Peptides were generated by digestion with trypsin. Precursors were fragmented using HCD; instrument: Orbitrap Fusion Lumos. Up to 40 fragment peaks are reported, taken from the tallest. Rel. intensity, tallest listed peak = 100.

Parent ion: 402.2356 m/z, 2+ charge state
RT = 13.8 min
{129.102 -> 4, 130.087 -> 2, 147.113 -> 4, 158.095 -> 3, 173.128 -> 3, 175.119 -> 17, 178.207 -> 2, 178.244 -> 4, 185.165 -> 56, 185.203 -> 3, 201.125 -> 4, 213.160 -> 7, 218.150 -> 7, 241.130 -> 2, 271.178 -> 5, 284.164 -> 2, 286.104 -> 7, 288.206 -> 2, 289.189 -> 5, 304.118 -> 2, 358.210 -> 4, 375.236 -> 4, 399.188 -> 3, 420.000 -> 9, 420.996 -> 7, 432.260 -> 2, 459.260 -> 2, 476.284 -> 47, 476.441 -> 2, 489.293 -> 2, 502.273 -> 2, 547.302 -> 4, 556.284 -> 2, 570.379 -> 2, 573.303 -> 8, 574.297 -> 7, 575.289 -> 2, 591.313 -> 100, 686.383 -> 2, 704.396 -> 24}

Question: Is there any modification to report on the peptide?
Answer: Negative.

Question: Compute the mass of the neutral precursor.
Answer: Applying (m/z − 1.00728) × 2 yields 802.457 Da.

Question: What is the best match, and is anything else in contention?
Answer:
  VIDTSIR - 99%

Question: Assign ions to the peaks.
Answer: 591.313: y5, 185.165: a2, 476.284: y4, 704.396: y6, 175.119: y1, 573.303: y5-18, 213.160: b2, 271.178: y2-17, 358.210: y3-17, 375.236: y3, 201.125: internal SI, 173.128: internal SI-28, 158.095: y1-17, 686.383: y6-18, 288.206: y2, 459.260: y4-17

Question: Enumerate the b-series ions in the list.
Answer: b2.

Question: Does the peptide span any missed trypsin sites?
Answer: No site was missed.

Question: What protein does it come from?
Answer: ATP synthase subunit delta, chloroplastic (atpD, Q1XDP4, Pyropia yezoensis), residues 165 to 171 (not unique: other genes encoding it, 1).